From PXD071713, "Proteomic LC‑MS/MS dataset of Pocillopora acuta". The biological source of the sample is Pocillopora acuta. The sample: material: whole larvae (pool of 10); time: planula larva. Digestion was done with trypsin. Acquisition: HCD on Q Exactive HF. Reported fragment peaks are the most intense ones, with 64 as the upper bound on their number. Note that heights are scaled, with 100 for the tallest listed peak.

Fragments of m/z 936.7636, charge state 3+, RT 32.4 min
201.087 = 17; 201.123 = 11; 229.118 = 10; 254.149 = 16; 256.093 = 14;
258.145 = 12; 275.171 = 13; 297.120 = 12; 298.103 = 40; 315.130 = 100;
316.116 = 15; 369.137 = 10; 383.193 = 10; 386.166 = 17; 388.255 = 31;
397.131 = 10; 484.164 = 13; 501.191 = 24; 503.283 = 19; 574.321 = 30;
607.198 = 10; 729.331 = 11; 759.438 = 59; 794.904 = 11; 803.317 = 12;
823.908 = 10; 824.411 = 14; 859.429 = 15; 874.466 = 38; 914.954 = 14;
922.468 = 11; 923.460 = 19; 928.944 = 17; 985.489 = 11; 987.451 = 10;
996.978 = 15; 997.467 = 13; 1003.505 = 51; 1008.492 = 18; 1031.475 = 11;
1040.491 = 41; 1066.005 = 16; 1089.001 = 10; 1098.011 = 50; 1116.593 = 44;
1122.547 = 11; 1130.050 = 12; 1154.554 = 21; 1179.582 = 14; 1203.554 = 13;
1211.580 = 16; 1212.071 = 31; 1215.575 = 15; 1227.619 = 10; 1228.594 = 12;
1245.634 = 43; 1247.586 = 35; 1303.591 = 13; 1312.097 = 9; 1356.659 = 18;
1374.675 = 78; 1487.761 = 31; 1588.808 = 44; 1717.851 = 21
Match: NAEADLDSM[+15.9949]QETIEELEDGKADLQK (prob. 0.99)
PTMs: oxidation on M9 | Explained intensity: 85% | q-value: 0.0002 | Precursor neutral mass: 2807.269 Da | Order taken from the database: N1-A2, G19-K20, Q24-K25
Fragment ions:
| m/z | ion |
|---|---|
| 315.130 | b3 |
| 1374.675 | y12 |
| 759.438 | y7 |
| 1003.505 | y9 |
| 1098.011 | y19++ |
| 1588.808 | y14 |
| 1116.593 | y10 |
| 1245.634 | y11 |
| 1040.491 | y18++ |
| 298.103 | b3-NH3 |
| 874.466 | y8 |
| 1247.586 | y22++ |
| 1487.761 | y13 |
| 1212.071 | y21++ |
| 388.255 | y3 |
| 574.321 | y5 |
| 501.191 | b5 |
| 1154.554 | y20++ |
| 1717.851 | y15 |
| 503.283 | y4 |
| 923.460 | y16++ |
| 1356.659 | y12-H2O |
| 1008.492 | y18-CH4SO++ |
| 201.087 | internal AE |
| 386.166 | b4 |
| 1066.005 | y19-CH4SO++ |
| 996.978 | y17++ |
| 1215.575 | y22-CH4SO++ |
| 316.116 | internal EAD |
| 859.429 | y15++ |
| 914.954 | y16-NH3++ |
| 1303.591 | y23-NH3++ |
| 1203.554 | y21-NH3++ |
| 275.171 | y2 |
| 484.164 | b5-NH3 |
| 258.145 | y2-NH3 |
| 1228.594 | y11-NH3 |
| 297.120 | b3-H2O |
| 1122.547 | y20-CH4SO++ |
| 985.489 | y9-H2O |
| 201.123 | internal DL-CO |
| 794.904 | y14++ |
| 369.137 | b4-NH3 |
| 1089.001 | y19-H2O++ |
| 1227.619 | y11-H2O |
| 229.118 | internal DL |
| 1312.097 | y23++ |